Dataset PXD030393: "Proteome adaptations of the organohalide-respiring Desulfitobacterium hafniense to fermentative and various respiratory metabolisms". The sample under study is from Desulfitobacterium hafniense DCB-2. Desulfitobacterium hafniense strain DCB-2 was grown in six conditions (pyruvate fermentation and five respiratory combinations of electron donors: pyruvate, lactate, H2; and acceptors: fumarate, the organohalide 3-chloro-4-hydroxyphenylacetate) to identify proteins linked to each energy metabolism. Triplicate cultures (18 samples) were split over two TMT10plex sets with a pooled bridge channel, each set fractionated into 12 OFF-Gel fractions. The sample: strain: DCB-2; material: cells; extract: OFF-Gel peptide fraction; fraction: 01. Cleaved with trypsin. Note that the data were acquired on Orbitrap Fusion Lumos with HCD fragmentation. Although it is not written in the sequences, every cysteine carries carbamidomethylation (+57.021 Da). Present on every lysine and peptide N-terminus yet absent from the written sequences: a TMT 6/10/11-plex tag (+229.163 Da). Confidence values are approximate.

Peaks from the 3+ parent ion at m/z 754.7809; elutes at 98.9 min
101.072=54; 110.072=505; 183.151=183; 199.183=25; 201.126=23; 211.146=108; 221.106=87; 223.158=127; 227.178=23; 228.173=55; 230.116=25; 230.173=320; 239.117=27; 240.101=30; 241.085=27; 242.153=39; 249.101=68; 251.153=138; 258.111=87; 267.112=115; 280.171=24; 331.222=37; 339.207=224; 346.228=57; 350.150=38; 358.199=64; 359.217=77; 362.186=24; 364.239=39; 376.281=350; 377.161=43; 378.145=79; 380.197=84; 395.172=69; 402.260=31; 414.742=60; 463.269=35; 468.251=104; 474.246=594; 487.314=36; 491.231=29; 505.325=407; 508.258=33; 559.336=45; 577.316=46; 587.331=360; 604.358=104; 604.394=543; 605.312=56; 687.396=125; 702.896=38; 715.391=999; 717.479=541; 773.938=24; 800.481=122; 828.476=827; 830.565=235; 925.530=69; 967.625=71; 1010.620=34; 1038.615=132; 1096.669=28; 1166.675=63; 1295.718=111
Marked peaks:
imm. Q: 101.072
imm. H: 110.072
LP-CO internal: 183.151
LI-CO internal: 199.183
LP internal: 211.146
HL-CO internal: 223.158
LI internal: 227.178
QE-CO internal: 230.116
intact tag: 230.173
EH-CO internal: 239.117
QE-H2O internal: 240.101
IQ internal: 242.153
EH-H2O internal: 249.101
HL internal: 251.153
QE internal: 258.111
EH internal: 267.112
a1: 331.222
QLP internal: 339.207
b1: 359.217
EHL-H2O internal: 362.186
HLI internal: 364.239
y1: 376.281
QEH-H2O internal: 377.161
EHL internal: 380.197
QEH internal: 395.172
PIQE internal: 468.251
b2: 474.246
y2-H2O: 487.314
y2: 505.325
IQEH internal: 508.258
a3: 559.336
b3: 587.331
y8-NH3++: 604.358
y3: 604.394
PIQEH internal: 605.312
a4: 687.396
b4: 715.391
y4: 717.479
a5: 800.481
b5: 828.476
y5: 830.565
b6: 925.530
y6: 967.625
a7: 1010.620
b7: 1038.615
y7: 1096.669
b8: 1166.675
b9: 1295.718
Matches:
* EDIQLPIQEHLIVEK: 99%
Mods: only the fixed ones; Calculated monoisotopic mass: 2261.3037 Da; Precursor error: +7.6 ppm; Bonds covered: 14 of 14